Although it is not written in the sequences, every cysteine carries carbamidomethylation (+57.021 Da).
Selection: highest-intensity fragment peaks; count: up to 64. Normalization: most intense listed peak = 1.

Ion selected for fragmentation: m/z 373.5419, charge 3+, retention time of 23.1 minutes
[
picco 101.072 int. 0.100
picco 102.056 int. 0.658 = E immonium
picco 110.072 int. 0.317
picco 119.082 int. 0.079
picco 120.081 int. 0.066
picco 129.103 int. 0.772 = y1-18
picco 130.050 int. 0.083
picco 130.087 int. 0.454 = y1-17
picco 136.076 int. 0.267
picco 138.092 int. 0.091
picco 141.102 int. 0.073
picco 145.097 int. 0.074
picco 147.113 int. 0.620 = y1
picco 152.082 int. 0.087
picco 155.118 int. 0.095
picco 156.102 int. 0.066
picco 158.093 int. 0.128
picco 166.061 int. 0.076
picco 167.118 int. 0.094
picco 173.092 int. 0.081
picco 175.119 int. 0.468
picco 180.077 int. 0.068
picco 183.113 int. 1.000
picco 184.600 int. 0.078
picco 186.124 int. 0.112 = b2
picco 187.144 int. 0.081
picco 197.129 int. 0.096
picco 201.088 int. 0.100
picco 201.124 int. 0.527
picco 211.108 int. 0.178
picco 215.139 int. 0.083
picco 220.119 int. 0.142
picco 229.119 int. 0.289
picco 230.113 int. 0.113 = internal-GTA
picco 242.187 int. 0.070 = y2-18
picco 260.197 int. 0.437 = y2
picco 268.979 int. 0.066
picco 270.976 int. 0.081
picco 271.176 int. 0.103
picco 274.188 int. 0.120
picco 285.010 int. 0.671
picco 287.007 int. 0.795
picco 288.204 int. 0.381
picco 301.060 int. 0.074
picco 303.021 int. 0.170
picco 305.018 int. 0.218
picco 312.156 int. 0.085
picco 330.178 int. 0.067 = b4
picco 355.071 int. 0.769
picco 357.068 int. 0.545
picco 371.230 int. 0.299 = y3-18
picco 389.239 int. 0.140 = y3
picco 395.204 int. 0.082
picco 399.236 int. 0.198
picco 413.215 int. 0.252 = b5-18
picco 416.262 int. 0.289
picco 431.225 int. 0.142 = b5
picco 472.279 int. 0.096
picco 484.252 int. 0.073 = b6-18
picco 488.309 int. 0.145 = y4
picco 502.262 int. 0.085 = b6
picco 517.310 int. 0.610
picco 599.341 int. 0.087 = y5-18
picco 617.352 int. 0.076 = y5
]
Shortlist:
1) KGSGTAEVELK - 99%
Modified residues: none; Mass error: +5.3 ppm; Cleavages seen: 8 of 10; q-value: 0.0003; From protein: Pyruvate kinase (PKM, A0A3Q2I196); Location: 191-201; Order not shown by the fragments: K1-G2, S3-G4

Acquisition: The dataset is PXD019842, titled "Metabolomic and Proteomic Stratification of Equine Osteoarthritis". The sample was obtained from Equus caballus. Sample details: material: synovial fluid; extract: ProteoMiner depleted. Proteolysis: trypsin. Measured on Q Exactive.